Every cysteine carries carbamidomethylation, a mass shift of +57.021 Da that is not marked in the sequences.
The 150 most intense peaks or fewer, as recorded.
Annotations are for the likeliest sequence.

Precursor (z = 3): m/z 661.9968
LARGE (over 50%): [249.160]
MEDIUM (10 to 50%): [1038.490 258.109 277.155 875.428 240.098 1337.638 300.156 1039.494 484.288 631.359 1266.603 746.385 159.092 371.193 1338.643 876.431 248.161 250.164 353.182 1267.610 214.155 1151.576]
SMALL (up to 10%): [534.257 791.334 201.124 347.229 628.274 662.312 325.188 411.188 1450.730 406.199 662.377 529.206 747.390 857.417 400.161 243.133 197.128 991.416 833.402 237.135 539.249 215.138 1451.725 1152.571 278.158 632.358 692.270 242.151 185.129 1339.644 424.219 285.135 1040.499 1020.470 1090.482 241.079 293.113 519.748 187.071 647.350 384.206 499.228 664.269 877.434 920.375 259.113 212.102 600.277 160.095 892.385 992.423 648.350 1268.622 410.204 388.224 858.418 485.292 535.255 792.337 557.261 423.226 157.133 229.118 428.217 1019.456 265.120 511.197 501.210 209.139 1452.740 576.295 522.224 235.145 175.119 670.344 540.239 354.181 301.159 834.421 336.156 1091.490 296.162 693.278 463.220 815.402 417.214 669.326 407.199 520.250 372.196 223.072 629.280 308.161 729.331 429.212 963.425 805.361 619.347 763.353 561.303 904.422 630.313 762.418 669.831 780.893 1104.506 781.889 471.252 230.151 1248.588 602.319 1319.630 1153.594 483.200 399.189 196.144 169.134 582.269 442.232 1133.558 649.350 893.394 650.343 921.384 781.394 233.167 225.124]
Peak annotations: 248.161 y2 +TK; 347.229 y3 +V; 484.288 y4 +H; 631.359 y5 +F; 746.385 y6 +D; 875.428 y7 +E; 1038.490 y8 +Y; 519.748 y8²⁺; 1151.576 y9 +L; 576.295 y9²⁺; 1266.603 y10 +D; 1337.638 y11 +A; 669.326 y11²⁺; 1450.730 y12 +I; 277.155 b2 +YL; 406.199 b3 +E; 534.257 b4 +Q; 833.402 b7 +IAD; 230.151 y2-H2O; 857.417 y7-H2O; 429.212 y7-H2O²⁺; 1133.558 y9-H2O; 1248.588 y10-H2O; 1319.630 y11-H2O; 780.893 y13-H2O²⁺; 630.313 b5-NH3; 815.402 b7-H2O; 249.160 a2; 157.133 int. IA-CO; 185.129 int. IA; 187.071 int. AD; 201.124 int. VT; 209.139 int. HV-CO; 214.155 int. QI-CO; 215.138 int. LE-CO; 225.124 int. LE-H2O; 229.118 int. DL; 237.135 int. HV; 240.098 int. EQ-H2O; 242.151 int. QI; 243.133 int. LE; 258.109 int. EQ; 265.120 int. YE-CO; 285.135 int. FH; 293.113 int. YE; 300.156 int. IAD; 353.182 int. LEQ-H2O; 371.193 int. LEQ; 384.206 int. FHV; 400.161 int. DFH; 428.217 int. QIAD; 442.232 int. EQIA; 463.220 int. ADLY; 499.228 int. DFHV; 529.206 int. EDFH; 250.164 a2+i; 259.113 int. EQ+i; 278.158 b2+i; 301.159 int. IAD+i; 372.196 int. LEQ+i; 407.199 b3+i; 485.292 y4+i; 520.250 y8²⁺+i; 632.358 y5+i; 669.831 y11²⁺+i; 747.390 y6+i; 781.394 y13-H2O²⁺+i; 781.889 y13-H2O²⁺+2i; 858.418 y7-H2O+i; 876.431 y7+i; 877.434 y7+2i; 1039.494 y8+i; 1040.499 y8+2i; 1152.571 y9+i; 1267.610 y10+i; 1268.622 y10+2i; 1338.643 y11+i; 1339.644 y11+2i; 1451.725 y12+i; 1452.740 y12+2i
Ranked matches:
1) YLEQIADLYEDFHVTK (firm)
PTMs: none | Theoretical neutral mass: 1982.9626 Da | Error: +3.0 ppm | Organism: Bombyx mori | Observed mass: 1982.969 Da | Order not fixed by the main ion series: Y1-L2, T15-K16

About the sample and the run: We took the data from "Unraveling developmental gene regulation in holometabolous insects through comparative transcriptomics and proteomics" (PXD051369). Origin (species): Bombyx mori. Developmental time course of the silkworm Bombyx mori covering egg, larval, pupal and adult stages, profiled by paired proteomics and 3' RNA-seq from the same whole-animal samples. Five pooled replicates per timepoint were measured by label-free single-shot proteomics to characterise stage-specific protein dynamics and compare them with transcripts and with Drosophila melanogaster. Sample details: material: whole animal; time: egg, freshly laid (white); stage: egg. Proteins were digested with trypsin. Fragment spectra were generated by HCD and measured on Orbitrap Exploris 480.